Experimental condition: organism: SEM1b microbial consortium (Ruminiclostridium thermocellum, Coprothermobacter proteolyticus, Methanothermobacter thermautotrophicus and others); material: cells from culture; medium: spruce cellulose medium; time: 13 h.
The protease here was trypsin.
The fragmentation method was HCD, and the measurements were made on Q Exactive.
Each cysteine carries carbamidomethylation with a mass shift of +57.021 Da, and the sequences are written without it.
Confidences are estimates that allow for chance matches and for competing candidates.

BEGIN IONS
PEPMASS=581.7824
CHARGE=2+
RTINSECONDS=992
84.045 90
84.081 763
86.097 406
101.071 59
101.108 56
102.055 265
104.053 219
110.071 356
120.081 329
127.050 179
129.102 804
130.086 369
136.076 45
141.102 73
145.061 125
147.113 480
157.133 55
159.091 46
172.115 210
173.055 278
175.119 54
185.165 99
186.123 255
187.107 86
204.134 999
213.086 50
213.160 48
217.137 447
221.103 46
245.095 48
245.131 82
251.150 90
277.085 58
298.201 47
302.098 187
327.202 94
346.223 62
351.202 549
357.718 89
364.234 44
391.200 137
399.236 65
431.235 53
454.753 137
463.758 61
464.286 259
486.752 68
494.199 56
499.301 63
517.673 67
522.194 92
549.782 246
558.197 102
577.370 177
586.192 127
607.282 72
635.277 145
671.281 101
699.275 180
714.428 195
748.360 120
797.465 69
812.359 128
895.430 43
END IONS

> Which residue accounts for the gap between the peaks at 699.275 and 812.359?
The spacing comes out at 113.084. That corresponds to leucine or isoleucine (L/I), residue mass 113.084.

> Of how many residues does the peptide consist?
It contains 10 residues.

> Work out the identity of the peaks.
| m/z | ion |
|---|---|
| 147.113 | y1 +K |
| 204.134 | y2 +G |
| 351.202 | y3 +F |
| 464.286 | y4 +L |
| 577.370 | y5 +L |
| 714.428 | y6 +H |
| 357.718 | y6++ |
| 431.235 | y7++ +M(+15.99) |
| 173.055 | b2 +GD |
| 302.098 | b3 +E |
| 586.192 | b5 +M(+15.99)H |
| 699.275 | b6 +L |
| 812.359 | b7 +L |
| 129.102 | y1-H2O |
| 130.086 | y1-NH3 |
| 186.123 | y2-H2O |
| 187.107 | y2-NH3 |
| 797.465 | y7-CH4SO |
| 399.236 | y7-CH4SO++ |
| 486.752 | y8-H2O++ |
| 522.194 | b5-CH4SO |
| 635.277 | b6-CH4SO |
| 748.360 | b7-CH4SO |
| 895.430 | b8-CH4SO |
| 145.061 | a2 |
| 558.197 | a5 |
| 671.281 | a6 |
| 549.782 | p-CH4SO++ |
| 251.150 | HL internal |
| 277.085 | EM(+15.99) internal |
| 364.234 | HLL internal |
| 84.045 | imm E-H2O |
| 84.081 | imm K-NH3 |
| 86.097 | imm L/I |
| 101.108 | imm K |
| 102.055 | imm E |
| 104.053 | imm M |
| 110.071 | imm H |
| 120.081 | imm F |

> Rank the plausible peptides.
GDEM(+15.99)HLLFGK - 99%

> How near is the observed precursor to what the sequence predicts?
m/z (calc) = 581.7817; error = +1.2 ppm.

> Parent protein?
ABC transporter related protein (Cthe_1862, A3DGK4, Acetivibrio thermocellus), residues 251 to 260.

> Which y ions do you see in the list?
y1, y2, y3, y4, y5, y6 and y7.